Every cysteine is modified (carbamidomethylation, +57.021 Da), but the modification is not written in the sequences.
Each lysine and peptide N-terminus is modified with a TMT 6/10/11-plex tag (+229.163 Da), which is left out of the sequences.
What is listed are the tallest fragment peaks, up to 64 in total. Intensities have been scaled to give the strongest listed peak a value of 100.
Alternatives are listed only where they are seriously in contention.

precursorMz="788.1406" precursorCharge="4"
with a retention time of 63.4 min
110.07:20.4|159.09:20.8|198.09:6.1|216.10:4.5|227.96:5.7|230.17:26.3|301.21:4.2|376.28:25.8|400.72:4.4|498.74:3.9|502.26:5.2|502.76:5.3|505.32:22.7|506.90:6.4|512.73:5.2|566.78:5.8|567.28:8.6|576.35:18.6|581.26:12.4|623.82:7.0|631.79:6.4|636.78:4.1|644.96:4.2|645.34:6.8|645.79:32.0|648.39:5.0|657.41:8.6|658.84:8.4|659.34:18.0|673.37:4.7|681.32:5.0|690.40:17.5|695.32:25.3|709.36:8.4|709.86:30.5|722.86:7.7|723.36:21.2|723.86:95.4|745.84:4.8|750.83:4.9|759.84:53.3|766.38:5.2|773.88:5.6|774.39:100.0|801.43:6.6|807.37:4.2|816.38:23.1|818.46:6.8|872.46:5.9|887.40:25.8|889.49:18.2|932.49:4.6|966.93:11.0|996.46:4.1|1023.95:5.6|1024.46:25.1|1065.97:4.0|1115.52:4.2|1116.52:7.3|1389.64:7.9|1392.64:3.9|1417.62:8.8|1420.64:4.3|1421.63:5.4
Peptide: GGNANEDHHEVELWDNTIAQNAEK (firm)
Modified residues: only the fixed ones
Molecular formula: C128[13C]8H207N37[15N]2O47
Calculated monoisotopic mass: 3148.5216 Da
Intensity explained: 54%
Backbone bonds with an ion: 15 of 23
From protein: Protein lingerer (lig, Q86S05)
Location: 281-304
Protein's organism: Drosophila melanogaster
Neutral mass: 3148.533 Da
Peak assignments: 110.07: imm. H, 159.09: imm. W, 198.09: int NT-H2O, 216.10: int NT, 230.17: cleaved tag, 376.28: y1, 400.72: y5-H2O++, 505.32: y2, 506.90: b12+++, 512.73: b8++, 576.35: y3, 581.26: b9++, 636.78: b10-H2O++, 644.96: b15+++, 645.79: b10++, 673.37: y4-NH3, 690.40: y4, 695.32: b11++, 709.36: y16+++, 750.83: b12-H2O++, 759.84: b12++, 801.43: y5-NH3, 807.37: b13-H2O++, 816.38: b13++, 818.46: y5, 872.46: y6-NH3, 887.40: b7, 889.49: y6, 966.93: b15++, 996.46: a8, 1023.95: b16++, 1024.46: b8, 1065.97: b17-NH3++, 1389.64: b11

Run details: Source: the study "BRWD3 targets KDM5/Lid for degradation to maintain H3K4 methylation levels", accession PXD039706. Sample source (organism): Drosophila melanogaster. Conditions of this sample: material: embryos; time: 18-24 h after egg laying; extract: anti-HA immunoprecipitation; mixed conditions: BRWD3-HA IP and Oregon-R control IP, 3 replicates each. Enzymatic digestion was performed using trypsin. Acquisition: HCD on Orbitrap Fusion.